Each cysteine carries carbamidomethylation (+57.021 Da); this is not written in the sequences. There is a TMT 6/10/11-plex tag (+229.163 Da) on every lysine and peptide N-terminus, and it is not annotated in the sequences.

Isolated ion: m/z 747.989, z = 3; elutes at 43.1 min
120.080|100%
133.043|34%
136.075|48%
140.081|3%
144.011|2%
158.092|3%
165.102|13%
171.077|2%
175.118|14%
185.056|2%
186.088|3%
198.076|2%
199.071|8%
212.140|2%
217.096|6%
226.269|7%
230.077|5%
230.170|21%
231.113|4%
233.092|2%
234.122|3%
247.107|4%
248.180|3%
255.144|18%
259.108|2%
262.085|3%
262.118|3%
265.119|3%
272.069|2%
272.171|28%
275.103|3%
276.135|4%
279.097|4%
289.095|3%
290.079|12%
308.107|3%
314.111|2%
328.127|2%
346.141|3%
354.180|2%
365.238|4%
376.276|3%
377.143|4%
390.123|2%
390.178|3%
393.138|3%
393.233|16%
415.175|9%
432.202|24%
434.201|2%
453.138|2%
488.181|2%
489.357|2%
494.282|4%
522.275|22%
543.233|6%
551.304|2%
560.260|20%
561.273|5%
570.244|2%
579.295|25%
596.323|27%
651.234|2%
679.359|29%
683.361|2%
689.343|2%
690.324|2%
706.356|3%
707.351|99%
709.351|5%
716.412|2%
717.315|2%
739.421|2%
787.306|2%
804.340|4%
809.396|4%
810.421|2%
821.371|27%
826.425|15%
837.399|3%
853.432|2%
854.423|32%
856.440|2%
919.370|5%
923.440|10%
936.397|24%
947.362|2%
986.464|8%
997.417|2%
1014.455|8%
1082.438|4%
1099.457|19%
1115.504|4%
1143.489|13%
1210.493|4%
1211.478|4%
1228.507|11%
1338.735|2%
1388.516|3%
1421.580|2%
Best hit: YEGQFCEYDNFQCPR
Conf.: 99%
Modifications: only the fixed ones
Elemental formula: C95[13C]4H137N24[15N]O31S2
Calculated mass: 2240.9458 Da
Intensity explained: 82%
Backbone bonds with an ion: 13 of 14
From protein: Integrin beta-4 (ITGB4, P16144)
Precursor neutral mass: 2240.945 Da
Fragment matches:
| m/z | ion |
|---|---|
| 120.080 | imm. F |
| 133.043 | imm. C(cam) |
| 136.075 | imm. Y |
| 158.092 | y1-NH3 |
| 175.118 | y1 |
| 186.088 | GQ internal |
| 230.077 | DN internal |
| 230.170 | whole tag |
| 234.122 | NF-CO internal |
| 255.144 | y2-NH3 |
| 262.085 | CE-CO internal |
| 262.118 | NF internal |
| 272.069 | CE-H2O internal |
| 272.171 | y2 |
| 276.135 | QF internal |
| 279.097 | YD internal |
| 289.095 | QC internal |
| 290.079 | CE internal |
| 308.107 | FC internal |
| 365.238 | a1 |
| 377.143 | DNF internal |
| 390.178 | NFQ internal |
| 393.138 | YDN internal |
| 393.233 | b1 |
| 415.175 | y3-NH3 |
| 432.202 | y3 |
| 494.282 | a2 |
| 522.275 | b2 |
| 543.233 | y4-NH3 |
| 551.304 | a3 |
| 560.260 | y4 |
| 579.295 | b3 |
| 679.359 | a4 |
| 689.343 | b4-H2O |
| 690.324 | b4-NH3 |
| 707.351 | b4 |
| 804.340 | y6-NH3 |
| 821.371 | y6 |
| 826.425 | a5 |
| 837.399 | b5-NH3 |
| 854.423 | b5 |
| 919.370 | y7-NH3 |
| 936.397 | y7 |
| 986.464 | a6 |
| 997.417 | b6-NH3 |
| 1014.455 | b6 |
| 1082.438 | y8-NH3 |
| 1099.457 | y8 |
| 1115.504 | a7 |
| 1143.489 | b7 |
| 1210.493 | y9-H2O |
| 1211.478 | y9-NH3 |
| 1228.507 | y9 |
| 1421.580 | b9 |

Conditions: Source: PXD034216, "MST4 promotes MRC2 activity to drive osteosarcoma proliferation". In terms of species, the sample is from Homo sapiens. Digest: trypsin. The mass spectrometer used was Orbitrap Fusion, with HCD as the fragmentation method.